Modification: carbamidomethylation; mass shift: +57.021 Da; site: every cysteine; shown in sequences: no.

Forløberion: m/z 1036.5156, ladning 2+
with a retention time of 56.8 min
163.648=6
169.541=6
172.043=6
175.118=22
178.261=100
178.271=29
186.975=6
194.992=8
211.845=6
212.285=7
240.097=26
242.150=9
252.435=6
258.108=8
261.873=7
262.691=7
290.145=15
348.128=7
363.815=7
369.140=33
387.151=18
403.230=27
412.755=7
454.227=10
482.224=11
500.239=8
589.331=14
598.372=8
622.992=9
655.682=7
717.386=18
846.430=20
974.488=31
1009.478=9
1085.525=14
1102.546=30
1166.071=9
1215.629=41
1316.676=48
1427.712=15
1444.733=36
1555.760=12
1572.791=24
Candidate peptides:
#1 EQELQQTLQQEQSVLDR, probability 99%
Modifications: none
Molecular formula: C85H142N26O34
Calculated mass: 2071.0182 Da
Backbone bonds with an ion: 14 of 16
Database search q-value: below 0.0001
From protein: Plectin (PLEC, A0A8I5N612)
Position in protein: 2181-2197
Measured neutral mass: 2071.017 Da
Ion assignments: [(1316.676, "y11"), (1215.629, "y10"), (1444.733, "y12"), (369.140, "b3-18"), (974.488, "y8"), (1102.546, "y9"), (403.230, "y3"), (240.097, "b2-18"), (1572.791, "y13"), (175.118, "y1"), (846.430, "y7"), (717.386, "y6"), (387.151, "b3"), (290.145, "y2"), (1427.712, "y12-17"), (589.331, "y5"), (1085.525, "y9-17"), (1555.760, "y13-17"), (482.224, "b4-18"), (242.150, "LQ internal"), (500.239, "b4"), (258.108, "b2")]

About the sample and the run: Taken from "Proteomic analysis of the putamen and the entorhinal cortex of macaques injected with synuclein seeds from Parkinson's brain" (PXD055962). Baboons were injected in the striatum with small or large alpha-synuclein proteopathic seeds purified from Parkinson's disease brains to study prion-like spreading in primates. Proteomics of the putamen (local) and entorhinal cortex (distant) was performed to assess temporal and spatial responses to seed injection. Experimental condition: organism: Papio (baboon). The enzyme used for digestion was trypsin. Instrument: Orbitrap Fusion Lumos (fragmentation by HCD).